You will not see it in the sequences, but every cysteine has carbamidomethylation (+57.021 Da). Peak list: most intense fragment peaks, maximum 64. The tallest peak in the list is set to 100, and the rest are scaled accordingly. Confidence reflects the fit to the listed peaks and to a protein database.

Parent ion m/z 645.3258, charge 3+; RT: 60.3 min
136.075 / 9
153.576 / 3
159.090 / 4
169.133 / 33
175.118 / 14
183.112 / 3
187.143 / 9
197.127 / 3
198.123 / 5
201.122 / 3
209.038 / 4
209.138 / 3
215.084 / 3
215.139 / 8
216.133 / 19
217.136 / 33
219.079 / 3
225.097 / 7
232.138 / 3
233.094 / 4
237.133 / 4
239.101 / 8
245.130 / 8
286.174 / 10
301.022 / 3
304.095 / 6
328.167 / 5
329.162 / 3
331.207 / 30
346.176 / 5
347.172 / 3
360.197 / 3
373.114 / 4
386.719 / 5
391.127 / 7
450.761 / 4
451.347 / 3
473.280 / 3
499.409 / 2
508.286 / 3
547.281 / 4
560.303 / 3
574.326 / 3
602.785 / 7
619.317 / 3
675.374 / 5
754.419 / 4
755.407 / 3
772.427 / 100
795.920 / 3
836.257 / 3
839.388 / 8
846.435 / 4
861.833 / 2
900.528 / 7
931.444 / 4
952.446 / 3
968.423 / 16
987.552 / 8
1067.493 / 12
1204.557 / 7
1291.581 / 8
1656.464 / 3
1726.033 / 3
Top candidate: IMTIAISHVEYETDK(fo)R (prob. 0.90)
Modifications: formylation on K15 | Formula: C84H136N22O28S | Error: -3.1 ppm | Backbone bonds with an ion: 10 of 15 | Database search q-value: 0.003 | Species: Nitrospira moscoviensis | Order taken from the database: I1-M2, I4-I6, Y11-E12, T13-D14
Peak labels: 136.075 Y immonium, 175.118 y1, 217.136 a2, 245.130 b2, 286.174 int TIA, 328.167 b3-H2O, 331.207 y2, 346.176 b3, 547.281 y4, 602.785 y9++, 839.388 y6, 968.423 y7, 1067.493 y8, 1204.557 y9, 1291.581 y10

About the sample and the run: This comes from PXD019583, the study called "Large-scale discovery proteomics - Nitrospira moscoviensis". The material is from Nitrospira moscoviensis. The sample: run type: fraction series; strain: M-1; genome: NZ_CP011801.1; material: cells; medium: NOB mineral salts medium with nitrite; setting: membrane bioreactor, steady state; extract: soluble protein fraction, high pH reversed-phase fractionated; fraction: high pH fraction 5. The digesting enzyme was trypsin. The experiment used Q Exactive as its mass spectrometer.